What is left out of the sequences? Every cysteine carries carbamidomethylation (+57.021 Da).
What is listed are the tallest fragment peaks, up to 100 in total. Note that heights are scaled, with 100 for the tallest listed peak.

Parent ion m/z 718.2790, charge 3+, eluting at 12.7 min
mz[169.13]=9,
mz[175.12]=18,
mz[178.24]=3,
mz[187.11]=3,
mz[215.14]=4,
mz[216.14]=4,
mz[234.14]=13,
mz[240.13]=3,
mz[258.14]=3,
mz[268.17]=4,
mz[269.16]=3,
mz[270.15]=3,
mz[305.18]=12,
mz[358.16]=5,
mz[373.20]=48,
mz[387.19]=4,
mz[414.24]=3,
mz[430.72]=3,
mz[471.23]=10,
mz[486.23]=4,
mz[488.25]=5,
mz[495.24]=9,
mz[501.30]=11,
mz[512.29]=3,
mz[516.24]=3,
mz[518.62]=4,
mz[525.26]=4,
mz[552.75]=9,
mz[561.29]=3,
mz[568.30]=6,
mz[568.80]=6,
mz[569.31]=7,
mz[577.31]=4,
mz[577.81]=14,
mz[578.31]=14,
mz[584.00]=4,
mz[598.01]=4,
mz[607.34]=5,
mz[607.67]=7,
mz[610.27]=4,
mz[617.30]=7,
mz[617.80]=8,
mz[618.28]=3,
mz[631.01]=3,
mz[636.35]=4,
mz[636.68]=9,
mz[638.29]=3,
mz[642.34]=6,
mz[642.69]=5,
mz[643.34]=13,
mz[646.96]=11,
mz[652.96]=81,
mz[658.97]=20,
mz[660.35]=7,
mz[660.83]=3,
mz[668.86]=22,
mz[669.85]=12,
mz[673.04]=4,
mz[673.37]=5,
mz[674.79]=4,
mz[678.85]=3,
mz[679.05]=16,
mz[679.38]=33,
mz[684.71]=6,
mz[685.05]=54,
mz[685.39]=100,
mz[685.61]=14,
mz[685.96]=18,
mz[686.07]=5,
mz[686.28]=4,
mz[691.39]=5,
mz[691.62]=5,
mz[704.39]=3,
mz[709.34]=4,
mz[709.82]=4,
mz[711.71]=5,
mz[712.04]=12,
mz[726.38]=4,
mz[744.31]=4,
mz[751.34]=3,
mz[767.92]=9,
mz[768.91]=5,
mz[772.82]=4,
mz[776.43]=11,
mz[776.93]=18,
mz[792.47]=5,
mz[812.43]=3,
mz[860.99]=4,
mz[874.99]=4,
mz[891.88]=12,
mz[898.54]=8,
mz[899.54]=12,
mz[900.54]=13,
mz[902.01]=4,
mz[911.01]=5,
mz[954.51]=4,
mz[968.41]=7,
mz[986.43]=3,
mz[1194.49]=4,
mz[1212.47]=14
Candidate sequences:
* ASVRGS[+79.9663]S[+79.9663]EDDEDTRTPDR [0.50]
* AS[+79.9663]VRGSS[+79.9663]EDDEDTRTPDR [0.30]
* AS[+79.9663]VRGS[+79.9663]SEDDEDTRTPDR [0.10]
Localization is not certain.
Protein: LEM domain-containing protein 2 (Lemd2, Q6DVA0) | Observed mass: 2151.815 Da
Fragment matches, assuming the first: 175.12: y(1) | 240.13: b(3)-H2O | 258.14: b(3) | 373.20: y(6)^2 | 387.19: y(3) | 414.24: b(4) | 430.72: y(7)^2 | 486.23: y(8)-H2O^2 | 488.25: y(4) | 495.24: y(8)^2 | 552.75: y(9)^2 | 610.27: y(10)^2 | 674.79: y(11)^2 | 685.61: precursor-H3PO4^3

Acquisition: The sample was obtained from Mus musculus. Conditions of this sample: strain: C57; material: sensorimotor cortex homogenate; treatment: monomeric alpha-synuclein (control); time: 3 months post-injection; extract: phosphopeptide enrichment (PolyMAC). Peptides were produced with trypsin as the protease. Spectra from Orbitrap Fusion Lumos, fragmentation method HCD.